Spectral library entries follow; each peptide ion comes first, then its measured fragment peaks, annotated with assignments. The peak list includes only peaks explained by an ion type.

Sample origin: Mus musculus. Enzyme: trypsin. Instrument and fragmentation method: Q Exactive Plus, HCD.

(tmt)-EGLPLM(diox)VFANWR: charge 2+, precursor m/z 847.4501
112.087	5	immonium R-NH3
120.081	26	immonium F
158.092	14	y1-NH3
159.092	27	immonium W
175.119	46	y1
183.149	10	LP-CO internal
211.143	9	LP internal
230.170	76	cleaved tag
235.111	5	M(diox)V-CO internal
263.106	6	M(diox)V internal
273.135	8	NW-CO internal
277.122	3	LM(diox) internal
301.130	7	NW internal
331.218	47	a1
344.172	18	y2-NH3
359.212	58	b1
361.198	14	y2
374.174	63	PLM(diox) internal
388.239	8	a2
416.234	100	b2
458.214	12	y3-NH3
473.242	21	PLM(diox)V internal
475.242	7	y3
501.323	85	a3
529.318	94	b3
546.279	7	y4
620.312	8	PLM(diox)VF internal
626.372	3	b4
691.349	6	PLM(diox)VFA internal
693.347	9	y5
711.462	5	a5
739.455	24	b5
792.414	10	y6
838.942	5	p-NH3 2+
902.484	48	b6
955.444	9	y7
973.552	5	a7
1001.554	20	b7
1068.527	3	y8
1148.616	7	b8
1165.582	75	y9
1278.667	5	y10
1333.696	10	b10
1335.690	30	y11
Estimated probability: 90%

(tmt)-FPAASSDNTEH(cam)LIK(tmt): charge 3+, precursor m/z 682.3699
110.071	3	immonium H
141.102	5	PA-CO internal
169.096	12	PA internal
198.086	3	NT-H2O internal
216.097	3	NT internal
230.169	100	cleaved tag
240.133	8	PAA internal
280.175	8	H(cam)L-CO internal
306.118	4	EH(cam)-H2O internal
308.170	16	H(cam)L internal
324.129	8	EH(cam) internal
327.163	3	PAAS internal
349.242	33	a1
376.274	59	y1
377.237	54	b1
398.764	37	y4 2+
421.254	3	H(cam)LI internal
437.214	3	EH(cam)L internal
454.280	3	y5-H2O 2+
463.285	5	y5 2+
489.357	79	y2
517.332	3	a3
529.223	6	PAASSD internal
545.326	15	b3
570.830	8	y7 2+
588.367	4	a4
602.441	57	y3
616.362	21	b4
676.365	5	p-H2O 3+
703.393	8	b5
713.827	3	b11-NH3 2+
715.376	3	y10 2+
722.334	18	b11 2+
750.892	5	y11 2+
778.877	5	b12 2+
790.423	5	b6
796.519	17	y4
825.928	3	y13-H2O 2+
826.428	4	y13-H2O 2+ isotope
834.935	20	y13 2+
905.451	16	b7
925.562	4	y5
1019.493	6	b8
1120.541	4	b9
1221.590	5	a10
1231.566	3	b10-H2O
1249.582	22	b10
Estimated probability: 90%

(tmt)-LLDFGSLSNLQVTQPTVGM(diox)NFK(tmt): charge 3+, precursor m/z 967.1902
101.071	14	immonium Q
120.081	19	immonium F
171.112	10	PT-CO internal
173.128	14	SL-CO internal
181.097	20	PT-H2O internal
183.112	23	SL-H2O internal
199.107	12	PT internal
200.139	22	NL-CO internal
201.123	16	SL internal
202.082	20	SN internal
228.133	20	NL internal
230.113	14	TQ internal
230.169	57	cleaved tag
242.149	16	LQ internal
315.165	16	LSN internal
315.258	9	a1
343.253	23	b1
376.274	44	y1
456.336	18	b2
523.344	22	y2
571.363	62	b3
577.806	21	y8 2+
637.386	17	y3
718.431	21	b4
775.452	32	b5
800.415	10	y4
834.488	8	a6
844.473	39	b6-H2O
857.435	65	y5
862.483	66	b6
956.503	20	y6
957.558	10	b7-H2O
975.567	26	b7
1044.589	16	b8-H2O
1057.549	10	y7
1062.599	17	b8
1154.603	100	y8
1158.631	9	b9-H2O
1176.642	38	b9
1265.641	7	y9-NH3
1289.724	16	b10
1383.710	11	y10
1417.783	9	b11
Estimated probability: 90%

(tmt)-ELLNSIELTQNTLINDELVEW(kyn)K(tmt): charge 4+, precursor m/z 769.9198
101.071	7	immonium Q
102.055	12	immonium E
187.143	6	LT-CO internal
197.127	23	LT-H2O internal
201.122	12	SI internal
212.102	19	TQ-H2O internal
215.138	18	LT internal
216.097	12	NT internal
225.122	8	IE-H2O internal
229.117	8	VE internal
230.076	13	ND internal
230.112	11	TQ internal
230.169	53	cleaved tag
243.107	7	QN internal
243.133	11	IE internal
245.076	12	DE internal
311.169	7	NTL-H2O internal
329.179	7	NTL internal
359.118	14	NDE internal
359.211	12	b1
376.274	100	y1
472.202	8	INDE internal
472.294	22	b2
549.319	11	y2-NH3
566.347	61	y2
585.378	26	b3
677.378	14	y3-H2O
695.388	72	y3
699.419	32	b4
786.451	53	b5
794.456	28	y4
881.524	7	b6-H2O
899.534	20	b6
907.538	9	y5
1028.576	49	b7
1141.658	14	b8
1265.651	9	y8
Estimated probability: 90%